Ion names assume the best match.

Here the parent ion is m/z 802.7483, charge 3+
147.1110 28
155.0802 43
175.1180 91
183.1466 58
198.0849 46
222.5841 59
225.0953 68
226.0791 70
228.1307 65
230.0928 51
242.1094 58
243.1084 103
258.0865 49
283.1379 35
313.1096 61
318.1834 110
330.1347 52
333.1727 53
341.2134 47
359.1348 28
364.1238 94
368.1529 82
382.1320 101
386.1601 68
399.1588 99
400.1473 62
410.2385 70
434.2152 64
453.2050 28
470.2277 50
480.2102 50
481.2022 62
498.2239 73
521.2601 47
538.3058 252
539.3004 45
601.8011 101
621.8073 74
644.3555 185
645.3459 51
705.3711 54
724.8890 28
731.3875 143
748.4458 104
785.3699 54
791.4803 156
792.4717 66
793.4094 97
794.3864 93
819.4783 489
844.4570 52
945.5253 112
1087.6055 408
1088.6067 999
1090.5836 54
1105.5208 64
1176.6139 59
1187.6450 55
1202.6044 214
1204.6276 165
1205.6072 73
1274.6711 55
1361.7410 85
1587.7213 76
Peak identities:
m/z 147.1110: y1 +K
m/z 333.1727: y3 +GE
m/z 434.2152: y4 +T
m/z 644.3555: y6 +PL
m/z 731.3875: y7 +S
m/z 844.4570: y8 +L
m/z 945.5253: y9 +T
m/z 1202.6044: y11 +PC[Carbamidomethyl]
m/z 601.8011: y11 2+
m/z 794.3864: y16 2+
m/z 538.3058: b5
m/z 318.1834: b6 2+ +P
m/z 748.4458: b7 +L
m/z 819.4783: b8 +A
m/z 410.2385: b8 2+
m/z 1204.6276: b13
m/z 785.3699: y16-H2O 2+
m/z 791.4803: a8
m/z 242.1094: int(PGS)
m/z 283.1379: int(PGQ)
m/z 359.1348: int(PC[Carbamidomethyl]T)
Peptide matches:
  RVPGQPLAPGSGSPC[Carbamidomethyl]TLSPLTGEK (confidence 0.90)
PTMs: carbamidomethylation on C15
Calculated monoisotopic mass: 2405.2373 Da
Precursor error: -5.9 ppm
Explained intensity: 39%
Species: Mus musculus

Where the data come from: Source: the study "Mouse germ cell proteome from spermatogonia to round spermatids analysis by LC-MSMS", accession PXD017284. The sample material stems from Mus musculus. enzyme=trypsin. Which instrument and fragmentation? Q Exactive HF and HCD.